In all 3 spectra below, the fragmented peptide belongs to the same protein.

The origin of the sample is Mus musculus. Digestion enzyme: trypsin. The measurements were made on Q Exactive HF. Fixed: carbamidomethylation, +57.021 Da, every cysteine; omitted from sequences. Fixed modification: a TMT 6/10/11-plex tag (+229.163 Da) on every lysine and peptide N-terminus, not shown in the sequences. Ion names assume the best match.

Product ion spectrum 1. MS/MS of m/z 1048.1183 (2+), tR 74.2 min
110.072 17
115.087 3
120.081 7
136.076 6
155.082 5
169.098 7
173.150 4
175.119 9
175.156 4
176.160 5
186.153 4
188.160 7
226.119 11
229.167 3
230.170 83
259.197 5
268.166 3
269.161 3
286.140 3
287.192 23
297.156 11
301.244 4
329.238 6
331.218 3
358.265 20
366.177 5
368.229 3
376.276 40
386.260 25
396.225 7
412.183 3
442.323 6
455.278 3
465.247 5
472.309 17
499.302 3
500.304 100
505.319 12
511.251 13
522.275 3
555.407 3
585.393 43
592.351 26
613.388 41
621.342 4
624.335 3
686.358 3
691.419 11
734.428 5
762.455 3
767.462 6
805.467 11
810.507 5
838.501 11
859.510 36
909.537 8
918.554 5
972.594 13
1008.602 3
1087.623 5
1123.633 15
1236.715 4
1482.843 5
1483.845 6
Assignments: 376.276 y1; 505.319 y2; 592.351 y3; 691.419 y4; 762.455 y5; 859.510 y6; 972.594 y7; 1087.623 y8; 1482.843 y13; 287.192 b1; 386.260 b2; 500.304 b3; 613.388 b4; 767.462 b6; 838.501 b7; 909.537 b8; 1008.602 b9; 1123.633 b10; 1236.715 b11; 259.197 a1; 358.265 a2; 472.309 a3; 585.393 a4; 810.507 a7; 155.082 internal PG; 169.098 internal PA; 226.119 internal PGA; 268.166 internal LPG; 286.140 internal AVD; 297.156 internal PGAA; 396.225 internal PGAAV; 511.251 internal PGAAVD; 230.170 whole tag; 1483.845 y13 M+1
Leading candidate: GVNLPGAAVDLPAVSEK, 0.99

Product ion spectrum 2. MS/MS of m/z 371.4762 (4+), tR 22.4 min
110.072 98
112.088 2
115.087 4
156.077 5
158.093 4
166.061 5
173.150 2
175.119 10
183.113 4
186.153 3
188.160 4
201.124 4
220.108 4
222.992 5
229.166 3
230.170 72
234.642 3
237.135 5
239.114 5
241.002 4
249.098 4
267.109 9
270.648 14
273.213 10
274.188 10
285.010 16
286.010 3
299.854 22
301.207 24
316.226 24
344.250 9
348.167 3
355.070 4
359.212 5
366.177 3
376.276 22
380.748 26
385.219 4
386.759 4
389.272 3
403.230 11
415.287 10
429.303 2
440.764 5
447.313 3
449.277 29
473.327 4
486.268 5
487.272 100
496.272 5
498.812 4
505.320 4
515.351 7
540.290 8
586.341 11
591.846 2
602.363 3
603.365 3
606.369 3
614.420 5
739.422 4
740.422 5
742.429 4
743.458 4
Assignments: 376.276 y1; 316.226 y3^2; 380.748 y4^2; 449.277 y5^2; 299.854 y5^3; 498.812 y6^2; 591.846 y8^2; 301.207 b1; 487.272 b3; 586.341 b4; 515.351 y2-NH3; 614.420 y3-NH3; 743.458 y4-NH3; 440.764 y5-NH3^2; 273.213 a1; 344.250 a2; 237.135 internal VH; 239.114 internal HE-CO; 249.098 internal HE-H2O; 267.109 internal HE; 348.167 internal VHE-H2O; 366.177 internal VHE; 385.219 internal EVR; 110.072 Imm-H; 112.088 Imm-R-NH3; 230.170 whole tag
Leading candidate: AADVHEVRK, 0.99

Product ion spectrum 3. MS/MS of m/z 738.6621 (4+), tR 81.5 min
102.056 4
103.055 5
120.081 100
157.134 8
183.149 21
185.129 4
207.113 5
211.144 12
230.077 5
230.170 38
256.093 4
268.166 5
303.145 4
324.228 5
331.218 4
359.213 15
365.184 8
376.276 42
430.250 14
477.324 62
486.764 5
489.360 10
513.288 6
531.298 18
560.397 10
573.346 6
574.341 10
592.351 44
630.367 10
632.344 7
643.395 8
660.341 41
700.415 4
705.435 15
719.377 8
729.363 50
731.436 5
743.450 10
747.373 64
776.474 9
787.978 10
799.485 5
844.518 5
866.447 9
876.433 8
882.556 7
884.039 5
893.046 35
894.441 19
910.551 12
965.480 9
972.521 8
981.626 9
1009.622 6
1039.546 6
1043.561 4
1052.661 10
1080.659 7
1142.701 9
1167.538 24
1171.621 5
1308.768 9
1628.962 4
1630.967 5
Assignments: 376.276 y1; 477.324 y2; 592.351 y3; 705.435 y4; 776.474 y5; 1142.701 y9; 731.436 y11^2; 787.978 y12^2; 844.518 y13^2; 893.046 y14^2; 359.213 b1; 430.250 b2; 531.298 b3; 660.341 b4; 747.373 b5; 894.441 b6; 965.480 b7; 1167.538 b9; 574.341 y3-H2O; 884.039 y14-H2O^2; 513.288 b3-H2O; 729.363 b5-H2O; 876.433 b6-H2O; 331.218 a1; 632.344 a4; 719.377 a5; 866.447 a6; 157.134 internal AL-CO; 183.149 internal PI-CO; 185.129 internal AL; 211.144 internal PI; 268.166 internal PVA; 324.228 internal PIL; 643.395 internal PILYR; 102.056 Imm-E; 120.081 Imm-F; 230.170 whole tag
Leading candidate: EATESFASDPILYRPVAVALDTK, 0.99
Likely also present: EITGINDAQILQQALK, charge 3, m/z 738.44; its peaks: 489.360 y2; 560.397 y3; 573.346 b3; 630.367 b4; 743.450 b5; 972.521 b7; 1043.561 b8; 1171.621 b9

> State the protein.
Pyruvate kinase PKM (Pkm, P52480).

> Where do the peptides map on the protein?
EATESFASDPILYRPVAVALDTK (93-115), GVNLPGAAVDLPAVSEK (208-224), AADVHEVRK (248-256).

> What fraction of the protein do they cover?
49 of 531 residues; coverage 9%.